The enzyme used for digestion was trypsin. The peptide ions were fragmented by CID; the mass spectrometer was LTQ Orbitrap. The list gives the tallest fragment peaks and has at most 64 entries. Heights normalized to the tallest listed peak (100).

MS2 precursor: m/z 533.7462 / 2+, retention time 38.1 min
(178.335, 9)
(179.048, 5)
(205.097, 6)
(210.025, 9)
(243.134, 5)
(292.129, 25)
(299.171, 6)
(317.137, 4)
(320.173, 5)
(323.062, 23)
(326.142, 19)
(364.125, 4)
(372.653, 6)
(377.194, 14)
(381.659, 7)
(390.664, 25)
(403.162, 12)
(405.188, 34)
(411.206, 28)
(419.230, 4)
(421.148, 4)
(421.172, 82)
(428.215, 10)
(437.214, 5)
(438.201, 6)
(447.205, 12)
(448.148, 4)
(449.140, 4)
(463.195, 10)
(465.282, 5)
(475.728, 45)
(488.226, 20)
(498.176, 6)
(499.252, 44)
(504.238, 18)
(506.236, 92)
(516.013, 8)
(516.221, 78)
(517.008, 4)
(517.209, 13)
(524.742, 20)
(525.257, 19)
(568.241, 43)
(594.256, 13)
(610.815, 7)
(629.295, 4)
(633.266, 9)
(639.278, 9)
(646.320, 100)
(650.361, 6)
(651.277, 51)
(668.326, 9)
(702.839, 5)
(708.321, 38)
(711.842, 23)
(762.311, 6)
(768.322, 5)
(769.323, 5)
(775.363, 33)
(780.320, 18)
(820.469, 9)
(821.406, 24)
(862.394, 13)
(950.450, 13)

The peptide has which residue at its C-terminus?
Residue: tryptophan (W).

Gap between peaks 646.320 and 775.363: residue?
gap=129.043; residue=glutamate (E); residue mass=129.043

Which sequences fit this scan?
VAQEAFESW (99%)

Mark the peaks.
205.097 y1+; 292.129 y2+; 421.172 y3+; 568.241 y4+; 639.278 y5+; 768.322 y6+; 299.171 b3+; 428.215 b4+; 499.252 b5+; 646.320 b6+; 775.363 b7+; 862.394 b8+; 403.162 y3-H2O+; 629.295 b6-NH3+; 524.742 parent-H2O++

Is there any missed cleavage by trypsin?
It has none.